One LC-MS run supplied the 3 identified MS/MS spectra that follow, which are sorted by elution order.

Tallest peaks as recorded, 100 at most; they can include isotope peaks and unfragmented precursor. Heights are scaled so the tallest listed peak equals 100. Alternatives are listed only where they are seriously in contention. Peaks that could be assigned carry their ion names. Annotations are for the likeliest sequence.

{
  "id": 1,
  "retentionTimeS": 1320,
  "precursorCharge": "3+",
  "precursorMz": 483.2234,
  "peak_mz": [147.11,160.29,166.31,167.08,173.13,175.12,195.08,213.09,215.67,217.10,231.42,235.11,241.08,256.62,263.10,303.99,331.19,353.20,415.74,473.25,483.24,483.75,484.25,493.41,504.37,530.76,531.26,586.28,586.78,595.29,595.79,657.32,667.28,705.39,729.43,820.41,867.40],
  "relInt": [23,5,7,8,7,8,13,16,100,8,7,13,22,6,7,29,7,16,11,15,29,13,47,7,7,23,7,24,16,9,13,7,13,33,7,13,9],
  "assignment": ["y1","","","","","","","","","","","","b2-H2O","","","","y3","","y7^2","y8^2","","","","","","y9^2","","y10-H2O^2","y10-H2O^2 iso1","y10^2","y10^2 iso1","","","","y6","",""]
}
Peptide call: EEEDDTERLPSK - 99%
Explained intensity: 28%
Bonds covered: 7 of 11

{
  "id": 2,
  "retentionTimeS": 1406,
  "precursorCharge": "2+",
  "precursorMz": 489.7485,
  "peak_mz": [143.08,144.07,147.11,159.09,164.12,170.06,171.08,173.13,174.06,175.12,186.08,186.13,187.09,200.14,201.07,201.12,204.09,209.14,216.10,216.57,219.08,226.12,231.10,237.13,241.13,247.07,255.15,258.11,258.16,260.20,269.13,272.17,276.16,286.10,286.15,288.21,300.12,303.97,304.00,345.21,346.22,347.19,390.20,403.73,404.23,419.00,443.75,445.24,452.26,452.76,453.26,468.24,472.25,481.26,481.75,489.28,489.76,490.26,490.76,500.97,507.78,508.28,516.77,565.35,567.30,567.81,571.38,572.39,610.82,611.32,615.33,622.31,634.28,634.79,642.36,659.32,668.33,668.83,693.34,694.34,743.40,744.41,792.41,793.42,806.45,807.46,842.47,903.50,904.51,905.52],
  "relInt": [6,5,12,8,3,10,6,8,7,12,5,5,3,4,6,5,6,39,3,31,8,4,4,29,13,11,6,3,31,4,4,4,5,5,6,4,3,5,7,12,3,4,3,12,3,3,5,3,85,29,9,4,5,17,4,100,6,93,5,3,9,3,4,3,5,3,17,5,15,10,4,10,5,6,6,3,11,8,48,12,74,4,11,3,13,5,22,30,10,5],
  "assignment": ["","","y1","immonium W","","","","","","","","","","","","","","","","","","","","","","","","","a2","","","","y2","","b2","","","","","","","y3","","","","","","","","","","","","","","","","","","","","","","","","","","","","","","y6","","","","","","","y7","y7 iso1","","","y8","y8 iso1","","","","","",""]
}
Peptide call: WVASSTAEK - 99%
Explained intensity: 13%
Bonds covered: 6 of 8

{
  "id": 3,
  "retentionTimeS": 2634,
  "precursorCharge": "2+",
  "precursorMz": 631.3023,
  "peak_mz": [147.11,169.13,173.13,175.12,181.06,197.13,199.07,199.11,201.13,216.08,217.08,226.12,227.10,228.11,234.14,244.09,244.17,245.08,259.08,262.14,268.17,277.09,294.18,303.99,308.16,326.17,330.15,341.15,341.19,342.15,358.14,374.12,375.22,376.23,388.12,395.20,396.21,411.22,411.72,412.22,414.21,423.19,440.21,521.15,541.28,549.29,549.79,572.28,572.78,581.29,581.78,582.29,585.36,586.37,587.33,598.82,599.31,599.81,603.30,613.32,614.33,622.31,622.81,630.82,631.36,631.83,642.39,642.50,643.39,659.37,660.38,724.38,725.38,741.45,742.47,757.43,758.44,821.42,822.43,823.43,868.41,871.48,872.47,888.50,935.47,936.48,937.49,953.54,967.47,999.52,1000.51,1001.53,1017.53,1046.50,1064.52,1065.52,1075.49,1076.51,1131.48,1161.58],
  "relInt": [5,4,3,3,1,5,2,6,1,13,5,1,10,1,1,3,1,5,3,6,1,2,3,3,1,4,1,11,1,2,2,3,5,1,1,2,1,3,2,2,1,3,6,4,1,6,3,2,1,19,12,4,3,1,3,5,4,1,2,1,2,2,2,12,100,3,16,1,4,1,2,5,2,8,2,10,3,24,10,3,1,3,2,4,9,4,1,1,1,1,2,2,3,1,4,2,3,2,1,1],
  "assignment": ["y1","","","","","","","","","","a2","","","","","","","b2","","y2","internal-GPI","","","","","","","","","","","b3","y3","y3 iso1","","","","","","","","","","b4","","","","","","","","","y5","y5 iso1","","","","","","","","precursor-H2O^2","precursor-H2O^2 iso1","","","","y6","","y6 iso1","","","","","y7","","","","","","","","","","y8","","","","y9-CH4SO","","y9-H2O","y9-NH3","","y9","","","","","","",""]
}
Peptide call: DEEM[Oxidation]VGPIIDK - 99%
Explained intensity: 18%
Bonds covered: 8 of 10
Apparently also in the isolation window: VPENPPSM[Oxidation]VFK, charge 2, m/z 630.82; its peaks: 197.13 b2, 294.18 y2, 326.17 b3, 440.21 b4, 724.38 y6, 821.42 y7, 935.47 y8, 1064.52 y9

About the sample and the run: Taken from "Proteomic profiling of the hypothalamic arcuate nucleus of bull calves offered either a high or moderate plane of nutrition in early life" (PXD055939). The sample was prepared from Bos taurus. Experimental condition: material: hypothalamic arcuate nucleus. Digestion protease: trypsin. Precursors were fragmented using HCD; instrument: Q Exactive HF.